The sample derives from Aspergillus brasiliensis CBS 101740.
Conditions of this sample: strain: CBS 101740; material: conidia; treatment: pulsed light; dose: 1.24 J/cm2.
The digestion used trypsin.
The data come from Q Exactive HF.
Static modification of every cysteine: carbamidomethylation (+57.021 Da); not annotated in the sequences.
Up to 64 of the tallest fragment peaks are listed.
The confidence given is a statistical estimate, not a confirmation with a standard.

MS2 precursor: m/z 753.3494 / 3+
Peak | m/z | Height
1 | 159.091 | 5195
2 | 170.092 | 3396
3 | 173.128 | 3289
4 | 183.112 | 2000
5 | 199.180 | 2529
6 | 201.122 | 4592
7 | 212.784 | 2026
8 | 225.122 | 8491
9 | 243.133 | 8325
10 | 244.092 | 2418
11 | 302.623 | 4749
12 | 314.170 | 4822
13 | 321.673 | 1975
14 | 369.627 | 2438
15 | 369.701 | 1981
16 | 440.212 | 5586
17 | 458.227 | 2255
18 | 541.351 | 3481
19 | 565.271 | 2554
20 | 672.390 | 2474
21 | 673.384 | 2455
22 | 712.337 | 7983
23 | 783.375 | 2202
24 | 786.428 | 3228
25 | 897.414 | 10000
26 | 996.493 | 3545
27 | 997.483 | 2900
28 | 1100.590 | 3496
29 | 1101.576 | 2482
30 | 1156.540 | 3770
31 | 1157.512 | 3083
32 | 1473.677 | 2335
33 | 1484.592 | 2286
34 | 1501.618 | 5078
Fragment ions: int. SI-CO at 173.128, int. SI-H2O at 183.112, int. SI at 201.122, b2-H2O+ at 225.122, b2+ at 243.133, int. NE at 244.092, b3+ at 314.170, b5-H2O+ at 440.212, b5+ at 458.227, y4+ at 565.271, y5+ at 712.337, y6+ at 783.375, y7+ at 897.414, y8+ at 996.493, y9+ at 1156.540, y12-NH3+ at 1484.592, y12+ at 1501.618
Peptide call: (+42.01)-SLASGVSITDECVNAFNEFR [99%]
Mods: acetylation on the N-terminus; Calculated monoisotopic mass: 2257.0321 Da; Precursor error: -2.5 ppm; Explained intensity: 61%; Bonds covered: 10 of 19; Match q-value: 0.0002; Protein: Cofilin (ASPBRDRAFT_24854, A0A1L9UZQ5); Protein positions: 2-21; Measured neutral mass: 2257.026 Da; Order not shown by the fragments: S1-L2, S4-G5, V6-I8, T9-E11, N17-R20